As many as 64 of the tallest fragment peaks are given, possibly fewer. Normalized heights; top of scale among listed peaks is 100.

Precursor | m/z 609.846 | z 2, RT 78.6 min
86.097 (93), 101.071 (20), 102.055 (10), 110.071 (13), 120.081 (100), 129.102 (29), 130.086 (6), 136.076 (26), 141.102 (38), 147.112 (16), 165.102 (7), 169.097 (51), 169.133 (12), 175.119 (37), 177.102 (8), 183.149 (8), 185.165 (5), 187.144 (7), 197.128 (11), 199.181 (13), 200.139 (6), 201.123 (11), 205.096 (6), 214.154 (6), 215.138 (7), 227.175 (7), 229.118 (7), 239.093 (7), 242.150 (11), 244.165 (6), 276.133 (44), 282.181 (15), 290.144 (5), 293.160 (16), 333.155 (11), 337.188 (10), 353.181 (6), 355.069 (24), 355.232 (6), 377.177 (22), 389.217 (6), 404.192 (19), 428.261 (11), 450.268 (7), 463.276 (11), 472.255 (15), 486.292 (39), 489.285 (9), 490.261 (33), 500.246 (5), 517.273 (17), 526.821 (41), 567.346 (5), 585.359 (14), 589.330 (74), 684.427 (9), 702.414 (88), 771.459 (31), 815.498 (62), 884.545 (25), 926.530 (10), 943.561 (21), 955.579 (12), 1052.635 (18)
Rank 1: AGFQLIVLSDR
Certainty: confident
PTMs: none; Chemical formula: C55H91N15O16; Theoretical neutral mass: 1217.6768 Da; Intensity explained: 58%; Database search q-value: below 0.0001; Observed mass: 1217.677 Da; Order not shown by the fragments: A1-F3
Ions assigned: 86.097 [immonium L/I], 101.071 [a2], 120.081 [immonium F], 175.119 [y1], 177.102 [internal-GF-CO], 199.181 [internal-LI-CO], 201.123 [internal-LS], 205.096 [internal-GF], 214.154 [internal-QL-CO], 227.175 [internal-LI], 242.150 [internal-QL], 276.133 [b3], 290.144 [y2], 333.155 [internal-GFQ], 355.232 [internal-QLI], 377.177 [y3], 389.217 [internal-FQL], 404.192 [b4], 463.276 [y8-H2O(2+)], 472.255 [y4-H2O], 489.285 [a5], 490.261 [y4], 500.246 [b5-NH3], 517.273 [b5], 589.330 [y5], 702.414 [y6], 815.498 [y7], 926.530 [y8-NH3], 943.561 [y8]

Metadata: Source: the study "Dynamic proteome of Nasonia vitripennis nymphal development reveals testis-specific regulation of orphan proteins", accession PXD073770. The sample was prepared from Nasonia vitripennis. Proteins were proteolysed with trypsin. The instrument used was Q Exactive HF.